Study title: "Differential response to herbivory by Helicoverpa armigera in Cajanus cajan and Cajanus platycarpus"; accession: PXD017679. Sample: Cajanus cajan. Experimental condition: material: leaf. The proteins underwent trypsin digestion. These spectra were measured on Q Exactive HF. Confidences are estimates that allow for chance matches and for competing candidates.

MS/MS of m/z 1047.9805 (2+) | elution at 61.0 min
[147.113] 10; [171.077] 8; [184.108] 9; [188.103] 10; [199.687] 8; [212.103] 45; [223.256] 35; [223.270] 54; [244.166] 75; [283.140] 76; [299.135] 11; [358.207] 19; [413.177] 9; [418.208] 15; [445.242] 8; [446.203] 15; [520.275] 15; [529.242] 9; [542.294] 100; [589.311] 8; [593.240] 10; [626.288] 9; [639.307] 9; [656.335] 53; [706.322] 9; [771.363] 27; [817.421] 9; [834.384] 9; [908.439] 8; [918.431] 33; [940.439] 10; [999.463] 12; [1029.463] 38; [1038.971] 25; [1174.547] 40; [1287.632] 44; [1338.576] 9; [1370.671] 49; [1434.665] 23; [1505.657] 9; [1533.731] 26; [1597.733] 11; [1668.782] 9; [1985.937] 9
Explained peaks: {"147.113": "y1+", "244.166": "y2+", "358.207": "y3+", "445.242": "y4+", "542.294": "y5+", "656.335": "y6+", "771.363": "y7+", "918.431": "y8+", "1174.547": "y10+", "1287.632": "y11+", "1434.665": "y12+", "1597.733": "y13+", "1668.782": "y14+", "940.439": "y16++", "639.307": "y6-NH3+", "1029.463": "y9-NH3+", "1370.671": "y12-CH4SO+", "1533.731": "y13-CH4SO+", "908.439": "y16-CH4SO++", "188.103": "a2+", "1038.971": "precursor-H2O++", "184.108": "internal PN-CO", "212.103": "internal PN", "283.140": "internal PNA", "299.135": "internal NPS", "413.177": "internal NPSN", "446.203": "internal PNAY", "593.240": "internal PNAYM[Oxidation]", "706.322": "internal PNAYM[Oxidation]L"}
Proposed peptide: NTPNAYM[Oxidation]LQQFDNPSNPK, probability 0.99
PTMs: oxidation on M7; Error: -0.6 ppm; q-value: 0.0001; Residues the ladder does not order: N1-T2, P3-N4